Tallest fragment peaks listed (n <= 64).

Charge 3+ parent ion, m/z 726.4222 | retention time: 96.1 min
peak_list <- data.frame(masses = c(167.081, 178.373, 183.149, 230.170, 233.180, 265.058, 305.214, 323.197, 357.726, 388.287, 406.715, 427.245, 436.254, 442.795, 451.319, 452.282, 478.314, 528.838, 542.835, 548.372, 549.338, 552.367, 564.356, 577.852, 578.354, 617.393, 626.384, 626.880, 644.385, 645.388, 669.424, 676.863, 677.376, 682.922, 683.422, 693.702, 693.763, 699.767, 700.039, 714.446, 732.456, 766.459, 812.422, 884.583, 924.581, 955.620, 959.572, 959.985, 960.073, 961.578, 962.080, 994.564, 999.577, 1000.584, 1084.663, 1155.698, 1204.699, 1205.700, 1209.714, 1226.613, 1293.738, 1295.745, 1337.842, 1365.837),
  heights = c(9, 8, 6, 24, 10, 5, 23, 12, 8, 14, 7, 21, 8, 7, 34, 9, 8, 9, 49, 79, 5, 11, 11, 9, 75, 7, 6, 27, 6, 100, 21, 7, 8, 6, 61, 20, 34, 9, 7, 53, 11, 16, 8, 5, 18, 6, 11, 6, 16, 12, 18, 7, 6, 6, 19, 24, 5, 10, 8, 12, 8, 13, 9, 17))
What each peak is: 451.32 -> y1+, 548.37 -> y2+, 812.42 -> y4+, 406.72 -> y4++, 452.28 -> b1+, 884.58 -> b2+, 442.80 -> b2++, 955.62 -> b3+, 478.31 -> b3++, 1084.66 -> b4+, 542.84 -> b4++, 1155.70 -> b5+, 578.35 -> b5++, 626.88 -> b6++, 1365.84 -> b7+, 683.42 -> b7++, 617.39 -> y3-H3PO4+, 714.45 -> y4-H3PO4+, 357.73 -> y4-H3PO4++, 924.58 -> y6-H3PO4+, 766.46 -> b9-H3PO4++, 1337.84 -> a7+, 693.76 -> precursor-H3PO4+++, 265.06 -> internal PS[Phospho], 305.21 -> whole tag
Proposed sequence: [TMTpro]-FK[TMTpro]AEAPLPS[Phospho]PK[TMTpro]
Probability: 0.99
Elemental formula: C80[13C]21H165N16[15N]6O27P; Precursor error: -1.4 ppm; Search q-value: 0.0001; Protein match: AHNAK nucleoprotein (Ahnak, E9Q616); Residues: 4882-4892; Taxon: Mus musculus; Observed mass: 2176.245 Da; Residues the ladder does not order: P8-S9

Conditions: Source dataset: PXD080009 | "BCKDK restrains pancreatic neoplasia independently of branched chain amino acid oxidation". Species of origin: Mus musculus. Recorded for this sample: material: pancreas tissue; extract: phosphopeptide enrichment (Fe-NTA). The peptides result from digestion with trypsin. Fragmentation: HCD; instrument: Orbitrap Fusion Lumos.